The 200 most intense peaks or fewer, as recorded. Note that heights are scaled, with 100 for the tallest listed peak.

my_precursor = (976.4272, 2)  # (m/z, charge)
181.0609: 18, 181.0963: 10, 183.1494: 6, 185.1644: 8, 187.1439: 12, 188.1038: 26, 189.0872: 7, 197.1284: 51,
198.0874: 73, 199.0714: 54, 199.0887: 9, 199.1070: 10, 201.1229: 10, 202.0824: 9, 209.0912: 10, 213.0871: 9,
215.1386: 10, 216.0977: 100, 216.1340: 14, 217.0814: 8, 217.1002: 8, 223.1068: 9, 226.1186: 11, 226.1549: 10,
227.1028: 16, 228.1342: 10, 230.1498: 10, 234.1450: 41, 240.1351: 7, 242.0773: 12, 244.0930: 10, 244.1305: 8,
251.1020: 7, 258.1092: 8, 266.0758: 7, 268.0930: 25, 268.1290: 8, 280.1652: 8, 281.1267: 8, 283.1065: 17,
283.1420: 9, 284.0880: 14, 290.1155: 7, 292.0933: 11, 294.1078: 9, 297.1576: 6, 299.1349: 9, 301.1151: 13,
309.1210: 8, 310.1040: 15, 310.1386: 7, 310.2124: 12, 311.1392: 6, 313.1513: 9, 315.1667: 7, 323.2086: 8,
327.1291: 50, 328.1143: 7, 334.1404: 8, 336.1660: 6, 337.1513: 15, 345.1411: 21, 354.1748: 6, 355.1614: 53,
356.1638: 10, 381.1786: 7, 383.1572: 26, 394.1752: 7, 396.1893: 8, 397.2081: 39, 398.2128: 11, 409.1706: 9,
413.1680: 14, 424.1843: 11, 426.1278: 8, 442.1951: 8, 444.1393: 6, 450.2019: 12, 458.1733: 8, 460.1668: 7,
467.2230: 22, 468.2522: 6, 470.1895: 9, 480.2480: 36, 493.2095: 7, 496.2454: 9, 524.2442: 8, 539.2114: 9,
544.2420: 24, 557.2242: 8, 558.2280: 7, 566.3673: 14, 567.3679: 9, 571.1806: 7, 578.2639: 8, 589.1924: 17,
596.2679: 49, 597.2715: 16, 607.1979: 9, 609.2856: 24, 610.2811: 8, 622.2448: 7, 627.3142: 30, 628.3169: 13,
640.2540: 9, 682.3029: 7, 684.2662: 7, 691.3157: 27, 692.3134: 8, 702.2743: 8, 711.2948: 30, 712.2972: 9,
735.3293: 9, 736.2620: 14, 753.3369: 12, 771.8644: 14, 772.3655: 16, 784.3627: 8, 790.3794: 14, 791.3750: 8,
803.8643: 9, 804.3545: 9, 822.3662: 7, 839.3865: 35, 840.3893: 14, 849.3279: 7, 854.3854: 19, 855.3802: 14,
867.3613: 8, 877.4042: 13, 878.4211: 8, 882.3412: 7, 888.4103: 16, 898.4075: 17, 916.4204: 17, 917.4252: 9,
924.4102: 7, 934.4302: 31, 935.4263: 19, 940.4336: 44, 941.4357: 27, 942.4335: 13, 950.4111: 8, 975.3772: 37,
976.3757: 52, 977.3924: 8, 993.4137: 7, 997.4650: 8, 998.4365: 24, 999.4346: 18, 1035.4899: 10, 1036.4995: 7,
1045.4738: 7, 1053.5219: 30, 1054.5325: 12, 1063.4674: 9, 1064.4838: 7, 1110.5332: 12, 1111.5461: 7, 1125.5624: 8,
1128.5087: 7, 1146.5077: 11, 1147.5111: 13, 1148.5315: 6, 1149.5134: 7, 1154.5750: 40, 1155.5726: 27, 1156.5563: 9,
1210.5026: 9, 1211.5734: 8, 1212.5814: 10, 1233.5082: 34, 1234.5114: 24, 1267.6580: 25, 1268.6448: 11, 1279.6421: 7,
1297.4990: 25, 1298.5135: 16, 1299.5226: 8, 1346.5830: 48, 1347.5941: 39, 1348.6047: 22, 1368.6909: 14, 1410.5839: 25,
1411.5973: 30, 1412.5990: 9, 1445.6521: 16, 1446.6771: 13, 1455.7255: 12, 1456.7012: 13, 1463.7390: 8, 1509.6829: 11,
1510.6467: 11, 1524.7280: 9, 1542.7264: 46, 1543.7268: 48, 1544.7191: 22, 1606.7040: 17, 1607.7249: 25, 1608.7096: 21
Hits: none found

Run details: Enzyme used for proteolysis: trypsin. Instrument: Q Exactive (fragmentation by HCD).